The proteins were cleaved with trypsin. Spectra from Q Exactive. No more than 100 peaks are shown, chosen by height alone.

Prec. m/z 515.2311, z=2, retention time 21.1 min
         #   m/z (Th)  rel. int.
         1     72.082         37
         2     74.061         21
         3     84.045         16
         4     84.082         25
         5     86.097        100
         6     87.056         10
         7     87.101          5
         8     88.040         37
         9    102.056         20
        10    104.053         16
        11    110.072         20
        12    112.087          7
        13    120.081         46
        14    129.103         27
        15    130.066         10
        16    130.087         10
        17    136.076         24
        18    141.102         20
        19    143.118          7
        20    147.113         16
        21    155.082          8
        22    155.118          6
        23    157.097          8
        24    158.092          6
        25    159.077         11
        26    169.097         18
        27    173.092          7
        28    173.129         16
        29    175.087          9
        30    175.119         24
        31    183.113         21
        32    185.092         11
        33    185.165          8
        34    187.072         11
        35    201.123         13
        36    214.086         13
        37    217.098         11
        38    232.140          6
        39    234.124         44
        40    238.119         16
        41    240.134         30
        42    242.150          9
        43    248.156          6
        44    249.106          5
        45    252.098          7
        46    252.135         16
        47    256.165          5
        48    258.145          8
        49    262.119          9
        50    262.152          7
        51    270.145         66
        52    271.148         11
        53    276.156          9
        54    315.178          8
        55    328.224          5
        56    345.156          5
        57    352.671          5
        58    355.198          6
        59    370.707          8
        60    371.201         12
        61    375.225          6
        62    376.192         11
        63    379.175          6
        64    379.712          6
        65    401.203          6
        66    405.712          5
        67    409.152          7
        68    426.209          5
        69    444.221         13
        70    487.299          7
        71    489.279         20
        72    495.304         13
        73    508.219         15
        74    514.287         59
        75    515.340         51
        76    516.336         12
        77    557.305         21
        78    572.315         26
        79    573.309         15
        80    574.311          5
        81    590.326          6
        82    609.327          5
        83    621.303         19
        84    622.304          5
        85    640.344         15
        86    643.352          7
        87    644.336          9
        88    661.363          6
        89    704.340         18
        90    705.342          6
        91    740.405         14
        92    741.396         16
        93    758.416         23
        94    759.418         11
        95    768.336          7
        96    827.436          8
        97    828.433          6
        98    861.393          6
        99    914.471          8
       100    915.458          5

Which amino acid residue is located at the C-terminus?
R (arginine).

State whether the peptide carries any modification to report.
Affirmative: oxidation on M3 and oxidation on M6.

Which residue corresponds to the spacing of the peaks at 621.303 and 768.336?
A residue mass of 147.035, that of methionine (M) with oxidation, matches the observed gap of 147.033.

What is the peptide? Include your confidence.
NFM(ox)IEM(ox)GR
Confidence: 0.99

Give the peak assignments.
86.097 imm. L/I
120.081 imm. F
234.124 a2
175.119 y1
557.305 y5-CH4SO
102.056 imm. E
621.303 y5
704.340 y6-CH4SO
104.053 imm. M
84.045 imm. E-H2O
508.219 y4
444.221 y4-CH4SO
87.056 a1
262.119 b2
315.178 y3-CH4SO
409.152 b3
112.087 imm. R-NH3
768.336 y6
158.092 y1-NH3
379.175 y3
232.140 y2
705.342 y6-CH4SO isotope
622.304 y5 isotope
87.101 imm. L/I isotope
345.156 b3-CH4SO

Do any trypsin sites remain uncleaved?
Count: 0.

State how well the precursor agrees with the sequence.
The deviation from the calculated m/z of 515.2282 is +5.5 ppm.

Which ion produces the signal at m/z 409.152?
m/z 409.152 is assigned as b3, that is, the first 3 residues (NFM), charge 1+.

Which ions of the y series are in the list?
y1, y2, y3, y4, y5 and y6.